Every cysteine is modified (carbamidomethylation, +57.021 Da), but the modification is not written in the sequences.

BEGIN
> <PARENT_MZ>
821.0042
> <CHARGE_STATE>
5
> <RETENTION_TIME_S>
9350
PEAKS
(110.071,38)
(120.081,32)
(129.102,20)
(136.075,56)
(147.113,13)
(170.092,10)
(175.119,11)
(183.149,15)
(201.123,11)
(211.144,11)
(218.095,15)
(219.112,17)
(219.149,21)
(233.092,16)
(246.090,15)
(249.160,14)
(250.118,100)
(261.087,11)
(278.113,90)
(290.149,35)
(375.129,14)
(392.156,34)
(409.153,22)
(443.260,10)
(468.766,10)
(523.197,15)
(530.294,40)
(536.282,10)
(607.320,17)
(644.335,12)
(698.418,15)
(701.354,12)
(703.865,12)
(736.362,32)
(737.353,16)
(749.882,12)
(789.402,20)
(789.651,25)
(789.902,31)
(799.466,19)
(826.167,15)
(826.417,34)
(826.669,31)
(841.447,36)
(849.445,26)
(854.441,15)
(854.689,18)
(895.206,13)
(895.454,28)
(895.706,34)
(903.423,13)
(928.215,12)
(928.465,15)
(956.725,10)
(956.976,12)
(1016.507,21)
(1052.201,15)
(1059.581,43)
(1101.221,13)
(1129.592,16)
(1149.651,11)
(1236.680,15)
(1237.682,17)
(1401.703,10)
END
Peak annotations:
  175.12 y1 +R
  698.42 y6
  799.47 y7 +T
  468.77 y8++ +H
  841.45 y15++
  1052.20 y27+++
  1101.22 y28+++ +F
  278.11 b2 +NY
  392.16 b3 +N
  523.20 b4 +M
  261.09 b2-NH3
  375.13 b3-NH3
  250.12 a2
  409.15 int YNM
  110.07 imm H
  120.08 imm F
  136.08 imm Y
Best candidate: NYNMYIFPVHWQFGQLDQHPIDGYLSHTELAPLR at M+1 (good, 90%)
Modifications: none
Formula: C191H271N49O51S
Calculated monoisotopic mass: 4098.9839 Da
Backbone bonds with an ion: 10 of 33
Protein: SPARC (SPARC, P09486)
Protein positions: 223-256
Protein's organism: Homo sapiens
Precursor neutral mass: 4099.985 Da (M+1 peak)

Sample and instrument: Source organism: Homo sapiens. Recorded for this sample: method: strong cation exchange fractionation; extract: strong cation exchange peptide fraction; fraction: SCX fraction X. Digested with trypsin. Fragmentation technique: HCD.